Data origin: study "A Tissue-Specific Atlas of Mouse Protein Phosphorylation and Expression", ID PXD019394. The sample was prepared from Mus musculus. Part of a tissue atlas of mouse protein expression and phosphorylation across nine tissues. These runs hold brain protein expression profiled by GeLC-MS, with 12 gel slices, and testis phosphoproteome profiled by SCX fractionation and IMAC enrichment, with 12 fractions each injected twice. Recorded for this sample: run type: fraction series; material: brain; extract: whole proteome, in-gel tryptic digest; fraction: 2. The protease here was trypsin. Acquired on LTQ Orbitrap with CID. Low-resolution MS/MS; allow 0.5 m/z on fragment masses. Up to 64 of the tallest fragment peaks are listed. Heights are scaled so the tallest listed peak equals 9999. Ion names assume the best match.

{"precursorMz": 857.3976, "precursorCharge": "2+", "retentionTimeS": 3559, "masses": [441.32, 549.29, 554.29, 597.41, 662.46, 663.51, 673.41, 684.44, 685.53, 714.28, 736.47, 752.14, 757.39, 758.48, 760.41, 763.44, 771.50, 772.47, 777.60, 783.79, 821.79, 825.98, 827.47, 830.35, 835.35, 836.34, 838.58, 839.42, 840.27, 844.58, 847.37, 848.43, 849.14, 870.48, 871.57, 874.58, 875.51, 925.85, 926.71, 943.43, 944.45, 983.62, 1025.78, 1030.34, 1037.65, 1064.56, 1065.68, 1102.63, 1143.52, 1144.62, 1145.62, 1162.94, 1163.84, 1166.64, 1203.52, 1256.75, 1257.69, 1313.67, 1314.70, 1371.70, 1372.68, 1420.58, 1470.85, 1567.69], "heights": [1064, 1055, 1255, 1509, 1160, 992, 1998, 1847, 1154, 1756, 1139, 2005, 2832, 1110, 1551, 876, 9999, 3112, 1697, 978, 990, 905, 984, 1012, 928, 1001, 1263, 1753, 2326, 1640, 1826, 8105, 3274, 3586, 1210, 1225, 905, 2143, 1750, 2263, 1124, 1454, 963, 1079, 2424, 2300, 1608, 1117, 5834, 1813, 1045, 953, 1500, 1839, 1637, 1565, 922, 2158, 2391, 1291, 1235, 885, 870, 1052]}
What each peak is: 597.41 (y4) | 684.44 (y5) | 771.50 (y6) | 870.48 (y7) | 983.62 (y8) | 1143.52 (y9) | 1256.75 (y10) | 1371.70 (y11) | 1470.85 (y12) | 844.58 (b7) | 943.43 (b8) | 1420.58 (b12) | 1567.69 (b13) | 441.32 (b4-NH3) | 554.29 (b5-NH3) | 714.28 (b6-NH3) | 827.47 (b7-NH3) | 848.43 (p-H2O(2+)) | 772.47 (y6+i) | 871.57 (y7+i) | 944.45 (b8+i) | 1144.62 (y9+i) | 1257.69 (y10+i) | 1372.68 (y11+i)
Matches:
* QDVDLC(cam)LVSSC(pam)EFK - favoured